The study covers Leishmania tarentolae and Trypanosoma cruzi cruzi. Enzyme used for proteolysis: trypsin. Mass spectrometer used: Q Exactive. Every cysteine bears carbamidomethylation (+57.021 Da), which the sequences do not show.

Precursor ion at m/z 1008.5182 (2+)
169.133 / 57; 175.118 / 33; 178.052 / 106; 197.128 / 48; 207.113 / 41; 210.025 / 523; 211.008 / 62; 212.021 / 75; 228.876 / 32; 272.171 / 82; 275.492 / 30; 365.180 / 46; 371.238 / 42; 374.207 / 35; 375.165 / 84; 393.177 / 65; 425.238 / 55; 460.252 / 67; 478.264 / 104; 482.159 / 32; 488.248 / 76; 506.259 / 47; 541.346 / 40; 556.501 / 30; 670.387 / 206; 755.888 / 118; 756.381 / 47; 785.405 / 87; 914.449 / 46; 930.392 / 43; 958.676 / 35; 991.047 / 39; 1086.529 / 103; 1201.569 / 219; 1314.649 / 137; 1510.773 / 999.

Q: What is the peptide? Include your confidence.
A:
1. GTSFLPVIDTAEN[Deamidated]EAVVPR (prob. 99%)

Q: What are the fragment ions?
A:
1510.773,y14
1201.569,y11
670.387,y6
1314.649,y12
755.888,y14++
478.264,a5
1086.529,y10
785.405,y7
375.165,b4-H2O
272.171,y2
488.248,b5-H2O
393.177,b4
169.133,int PV-CO
425.238,int PVID
197.128,int PV
506.259,b5
365.180,a4
914.449,y8
371.238,y3
541.346,y5
175.118,y1

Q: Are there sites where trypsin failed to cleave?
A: Missed cleavages: none.

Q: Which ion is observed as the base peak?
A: The peak at m/z 1510.773 is y14: the last 14 residues (PVIDTAENEAVVPR), charge 1+.

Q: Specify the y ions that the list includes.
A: y1, y2, y3, y5, y6, y7, y8, y10, y11, y12 and y14.

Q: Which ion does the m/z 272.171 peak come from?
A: m/z 272.171 is due to y2, that is, the last 2 residues (PR), charge 1+.